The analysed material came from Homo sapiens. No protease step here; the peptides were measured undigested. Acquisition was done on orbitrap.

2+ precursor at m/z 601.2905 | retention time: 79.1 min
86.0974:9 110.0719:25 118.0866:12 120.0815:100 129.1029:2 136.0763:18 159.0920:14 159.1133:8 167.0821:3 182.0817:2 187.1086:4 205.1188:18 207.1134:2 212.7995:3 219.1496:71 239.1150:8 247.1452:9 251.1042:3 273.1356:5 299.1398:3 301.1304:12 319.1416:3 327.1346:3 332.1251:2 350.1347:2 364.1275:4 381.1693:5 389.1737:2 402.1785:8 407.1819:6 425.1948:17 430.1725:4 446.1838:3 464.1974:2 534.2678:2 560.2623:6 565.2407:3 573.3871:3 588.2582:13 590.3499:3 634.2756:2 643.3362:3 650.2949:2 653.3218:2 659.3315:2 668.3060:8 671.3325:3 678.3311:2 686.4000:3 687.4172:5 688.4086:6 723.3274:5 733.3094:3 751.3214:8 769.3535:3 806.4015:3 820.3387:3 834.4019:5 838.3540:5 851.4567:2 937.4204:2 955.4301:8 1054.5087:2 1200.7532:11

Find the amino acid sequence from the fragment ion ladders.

The precursor m/z of 601.2905 at charge 2+ translates to a neutral mass of 1200.566 Da.

For the y series, read from the C-terminus and start from water plus a proton (19.018):
y1 118.0866: +99.0688 = V
y2 205.1188: +87.0322 = S
y ion 668.3060: +463.1872 = an unread stretch
y ion 769.3535: +101.0475 = T
y ion 955.4301: +186.0766 = W
y ion 1054.5087: +99.0786 = V
From the end of the y ladder to the whole peptide (MH+): 147.07 = F

Starting from a proton (1.007), the b series reads from the N-terminus:
b2 247.1452: +246.1379 = perhaps F + V (order unknown)
b4 534.2678: +287.1226 = perhaps M + R, or T + W (order unknown)
b5 671.3325: +137.0647 = H
b6 834.4019: +163.0694 = Y
Taking water and the last b ion from MH+ leaves 349.16 = perhaps W + Y (order unknown)

Joining the ladders at b 834.4019 and y 205.1188: 163.06 = Y

The peptide assignment is FVWTHYYSV, for which the calculated mass is 1200.560 Da.

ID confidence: 99%
Assignments: imm(H) = 110.0719, y(1) = 118.0866, imm(F) = 120.0815, imm(Y) = 136.0763, imm(W) = 159.0920, y(2)-H2O = 187.1086, y(2) = 205.1188, a(2) = 219.1496, int. TH = 239.1150, b(2) = 247.1452, int. YS = 251.1042, int. HY-CO = 273.1356, int. YY-CO = 299.1398, int. HY = 301.1304, int. YY = 327.1346, int. THY = 402.1785, int. WTH-H2O = 407.1819, int. WTH = 425.1948, int. HYY = 464.1974, b(4) = 534.2678, int. THYY = 565.2407, int. WTHY = 588.2582, a(5) = 643.3362, y(5)-H2O = 650.2949, b(5)-H2O = 653.3218, y(5) = 668.3060, b(5) = 671.3325, y(6) = 769.3535, a(6) = 806.4015, b(6) = 834.4019, y(7)-H2O = 937.4204, y(7) = 955.4301, y(8) = 1054.5087